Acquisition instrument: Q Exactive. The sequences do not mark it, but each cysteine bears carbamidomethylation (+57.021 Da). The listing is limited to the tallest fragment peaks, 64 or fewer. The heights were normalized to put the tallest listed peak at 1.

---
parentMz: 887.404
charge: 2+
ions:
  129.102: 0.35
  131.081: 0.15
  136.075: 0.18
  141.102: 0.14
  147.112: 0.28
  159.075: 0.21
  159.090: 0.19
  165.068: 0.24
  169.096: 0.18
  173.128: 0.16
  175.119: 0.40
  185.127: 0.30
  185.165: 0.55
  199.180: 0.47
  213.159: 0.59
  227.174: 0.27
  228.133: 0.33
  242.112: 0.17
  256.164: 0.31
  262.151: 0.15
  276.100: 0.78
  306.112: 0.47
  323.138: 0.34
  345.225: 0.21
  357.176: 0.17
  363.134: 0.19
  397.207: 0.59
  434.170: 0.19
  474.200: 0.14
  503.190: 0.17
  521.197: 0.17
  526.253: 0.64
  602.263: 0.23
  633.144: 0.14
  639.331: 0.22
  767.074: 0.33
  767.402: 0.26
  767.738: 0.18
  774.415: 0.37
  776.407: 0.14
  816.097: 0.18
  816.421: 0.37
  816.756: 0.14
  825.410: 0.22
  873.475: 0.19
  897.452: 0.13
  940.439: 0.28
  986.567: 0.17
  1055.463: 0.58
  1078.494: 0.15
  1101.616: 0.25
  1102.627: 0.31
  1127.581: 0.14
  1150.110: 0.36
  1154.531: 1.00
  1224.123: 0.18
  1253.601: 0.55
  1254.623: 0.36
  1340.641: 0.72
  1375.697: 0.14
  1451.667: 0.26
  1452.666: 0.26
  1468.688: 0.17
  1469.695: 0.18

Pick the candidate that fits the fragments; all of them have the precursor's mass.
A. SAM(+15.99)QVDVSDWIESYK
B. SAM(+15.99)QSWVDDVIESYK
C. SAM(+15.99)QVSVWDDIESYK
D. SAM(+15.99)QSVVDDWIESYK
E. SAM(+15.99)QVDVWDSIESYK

Candidate D. Matches among the b and y ions: 11 for A, 11 for B, 11 for C, 15 for D and 9 for E.

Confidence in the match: 99%
Annotation: 129.102 -> y1-H2O+, 131.081 -> a2+, 136.075 -> imm Y, 147.112 -> y1+, 159.075 -> b2+, 159.090 -> imm W, 242.112 -> b3-CH4SO+, 306.112 -> b3+, 363.134 -> internal M(+15.99)QS, 397.207 -> y3+, 434.170 -> b4+, 503.190 -> b5-H2O+, 521.197 -> b5+, 526.253 -> y4+, 602.263 -> b6-H2O+, 639.331 -> y5+, 825.410 -> y6+, 940.439 -> y7+, 1055.463 -> y8+, 1154.531 -> y9+, 1253.601 -> y10+, 1254.623 -> y10+ iso1, 1340.641 -> y11+, 1451.667 -> y12-NH3+, 1452.666 -> y12-NH3+ iso1, 1468.688 -> y12+, 1469.695 -> y12+ iso1